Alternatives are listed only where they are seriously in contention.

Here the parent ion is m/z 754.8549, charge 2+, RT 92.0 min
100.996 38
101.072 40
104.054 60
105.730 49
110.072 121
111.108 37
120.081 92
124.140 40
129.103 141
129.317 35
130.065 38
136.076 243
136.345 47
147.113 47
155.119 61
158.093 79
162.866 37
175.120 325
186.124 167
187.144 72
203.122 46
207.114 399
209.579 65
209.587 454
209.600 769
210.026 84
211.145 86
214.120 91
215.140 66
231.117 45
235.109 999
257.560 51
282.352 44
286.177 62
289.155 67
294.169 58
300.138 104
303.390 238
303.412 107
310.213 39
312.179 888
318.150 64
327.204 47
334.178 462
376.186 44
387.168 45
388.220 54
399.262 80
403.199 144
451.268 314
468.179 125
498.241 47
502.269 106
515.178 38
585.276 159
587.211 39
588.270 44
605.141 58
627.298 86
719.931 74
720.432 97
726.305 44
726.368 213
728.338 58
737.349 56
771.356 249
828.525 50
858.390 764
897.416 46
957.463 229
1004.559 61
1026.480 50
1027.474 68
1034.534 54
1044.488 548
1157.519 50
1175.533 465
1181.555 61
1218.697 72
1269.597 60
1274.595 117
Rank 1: AYVMSVSWSADHR [almost certain, 99%]
Matched intensity: 55%; Order not fixed by the main ion series: A1-Y2, A10-D11
Assigned peaks:
104.05,M immonium
110.07,H immonium
136.08,Y immonium
158.09,y1-NH3
175.12,y1
203.12,internal VM-CO
207.11,a2
231.12,internal VM
235.11,b2
294.17,y2-H2O
300.14,internal VMS-H2O
312.18,y2
318.15,internal VMS
334.18,b3
498.24,y4
585.28,y5
588.27,y10^2
771.36,y6
858.39,y7
957.46,y8
1026.48,y9-H2O
1044.49,y9
1157.52,y10-H2O
1175.53,y10
1274.60,y11

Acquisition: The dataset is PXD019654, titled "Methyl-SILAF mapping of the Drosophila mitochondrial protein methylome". Sample source (organism): Drosophila melanogaster. Cleaved with trypsin. Fragmentation technique: HCD.